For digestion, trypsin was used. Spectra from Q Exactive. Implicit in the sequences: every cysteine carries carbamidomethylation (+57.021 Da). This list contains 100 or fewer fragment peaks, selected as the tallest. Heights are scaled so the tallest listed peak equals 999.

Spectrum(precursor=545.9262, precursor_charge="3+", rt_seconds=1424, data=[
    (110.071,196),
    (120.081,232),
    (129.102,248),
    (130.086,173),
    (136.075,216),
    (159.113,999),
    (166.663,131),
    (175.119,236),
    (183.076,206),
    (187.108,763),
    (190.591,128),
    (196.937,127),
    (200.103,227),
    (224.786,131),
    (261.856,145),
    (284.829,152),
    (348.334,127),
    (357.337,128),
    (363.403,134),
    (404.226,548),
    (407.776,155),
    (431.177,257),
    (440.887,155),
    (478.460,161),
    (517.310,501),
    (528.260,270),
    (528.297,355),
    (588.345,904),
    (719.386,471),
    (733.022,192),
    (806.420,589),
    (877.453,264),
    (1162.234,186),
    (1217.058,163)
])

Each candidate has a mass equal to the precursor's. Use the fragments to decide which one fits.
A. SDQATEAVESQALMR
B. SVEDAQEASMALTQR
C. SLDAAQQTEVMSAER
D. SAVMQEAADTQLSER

B

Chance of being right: 0.99
Peaks accounted for: a2 at 159.113, y1 at 175.119, b2 at 187.108, int. AQ at 200.103, y3 at 404.226, b4 at 431.177, y4 at 517.310, y5 at 588.345, y6 at 719.386, y7 at 806.420, y8 at 877.453